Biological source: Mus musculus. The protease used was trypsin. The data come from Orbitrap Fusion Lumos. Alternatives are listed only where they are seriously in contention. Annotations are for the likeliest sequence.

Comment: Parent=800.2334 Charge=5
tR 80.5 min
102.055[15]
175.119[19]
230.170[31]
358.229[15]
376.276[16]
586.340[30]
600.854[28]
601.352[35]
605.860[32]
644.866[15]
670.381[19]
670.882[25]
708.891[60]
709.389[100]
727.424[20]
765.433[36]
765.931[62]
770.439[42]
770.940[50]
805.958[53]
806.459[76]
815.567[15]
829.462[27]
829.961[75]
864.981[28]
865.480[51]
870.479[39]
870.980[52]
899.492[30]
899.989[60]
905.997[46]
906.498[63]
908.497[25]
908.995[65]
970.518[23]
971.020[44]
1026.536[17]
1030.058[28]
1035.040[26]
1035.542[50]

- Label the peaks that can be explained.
  102.055 imm E, 175.119 y1+, 230.170 cleaved tag, 358.229 b1+, 586.340 b3+, 600.854 b6++, 601.352 b6++ isotope, 605.860 y8++, 670.381 y9++, 670.882 y9++ isotope, 708.891 b8++, 709.389 b8++ isotope, 765.433 b9++, 765.931 b9++ isotope, 770.439 y11++, 770.940 y11++ isotope, 805.958 y12++, 806.459 y12++ isotope, 815.567 y5+, 829.462 b10++, 864.981 b11++, 865.480 b11++ isotope, 870.479 y13++, 870.980 y13++ isotope, 899.492 b12-H2O++, 899.989 b12-NH3++, 905.997 y14++, 906.498 y14++ isotope, 908.497 b12++, 970.518 y15++, 971.020 y15++ isotope, 1026.536 y16-NH3++, 1035.040 y16++, 1035.542 y16++ isotope

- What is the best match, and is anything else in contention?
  {"(+229.16)-QIDQEK(+229.16)SELQASLEEAEASLEHEEGK(+229.16)ILR": "99%"}

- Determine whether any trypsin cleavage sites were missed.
  Yes, 2; the enzyme did not cut after K6 and K26.

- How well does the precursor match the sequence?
  The error is +1.2 ppm relative to the theoretical m/z of 800.2325.